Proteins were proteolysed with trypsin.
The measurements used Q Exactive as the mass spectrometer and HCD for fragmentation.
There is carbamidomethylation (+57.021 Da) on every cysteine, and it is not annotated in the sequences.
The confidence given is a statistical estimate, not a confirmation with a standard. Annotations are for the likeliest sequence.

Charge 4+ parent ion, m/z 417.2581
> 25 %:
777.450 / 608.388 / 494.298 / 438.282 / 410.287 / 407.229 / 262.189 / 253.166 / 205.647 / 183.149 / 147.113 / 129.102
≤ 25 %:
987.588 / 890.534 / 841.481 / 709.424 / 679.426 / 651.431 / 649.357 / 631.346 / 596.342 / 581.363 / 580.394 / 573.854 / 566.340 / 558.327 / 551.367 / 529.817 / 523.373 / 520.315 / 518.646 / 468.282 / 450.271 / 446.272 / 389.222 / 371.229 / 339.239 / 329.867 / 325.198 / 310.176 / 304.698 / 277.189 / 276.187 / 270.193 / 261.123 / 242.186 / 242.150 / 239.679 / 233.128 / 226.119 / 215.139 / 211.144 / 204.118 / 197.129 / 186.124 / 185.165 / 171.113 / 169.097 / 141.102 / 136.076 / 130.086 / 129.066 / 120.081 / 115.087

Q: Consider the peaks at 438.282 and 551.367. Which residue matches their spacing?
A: Subtraction gives 113.085, which matches the residue mass of leucine or isoleucine (L/I) (113.084).

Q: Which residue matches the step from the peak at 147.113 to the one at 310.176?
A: The spacing comes out at 163.063. That corresponds to tyrosine (Y), residue mass 163.063.

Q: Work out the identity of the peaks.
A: 147.113 (y1+), 310.176 (y2+), 407.229 (y3+), 204.118 (y3++), 520.315 (y4+), 649.357 (y5+), 777.450 (y6+), 890.534 (y7+), 987.588 (y8+), 494.298 (y8++), 329.867 (y8+++), 529.817 (y9++), 558.327 (y10++), 270.193 (b2+), 438.282 (b4+), 551.367 (b5+), 276.187 (b5++), 608.388 (b6+), 304.698 (b6++), 679.426 (b7+), 573.854 (b11++), 129.102 (y1-H2O+), 130.086 (y1-NH3+), 631.346 (y5-H2O+), 253.166 (b2-NH3+), 410.287 (a4+), 523.373 (a5+), 580.394 (a6+), 651.431 (a7+), 129.066 (internal GA), 141.102 (internal PA-CO), 169.097 (internal PA), 171.113 (internal LG), 183.149 (internal PL-CO), 211.144 (internal PL), 226.119 (internal GAP), 233.128 (internal PY-CO), 242.150 (internal ALG), 242.186 (internal LK), 261.123 (internal PY), 325.198 (internal RPA), 339.239 (internal PLK), 371.229 (internal LKE), 468.282 (internal PLKE), 581.363 (internal PLKEI), 136.076 (Imm-Y)

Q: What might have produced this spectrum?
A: {"LRPALGAPLKEIPYK": "firm"}

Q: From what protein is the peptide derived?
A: Biotin and thiamin synthesis associated (Cthe_0654, A3DD60, Acetivibrio thermocellus), residues 268 to 282.

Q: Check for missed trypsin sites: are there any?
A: 1, located after K10.

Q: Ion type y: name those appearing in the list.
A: y1, y2, y3, y4, y5, y6, y7, y8, y9 and y10.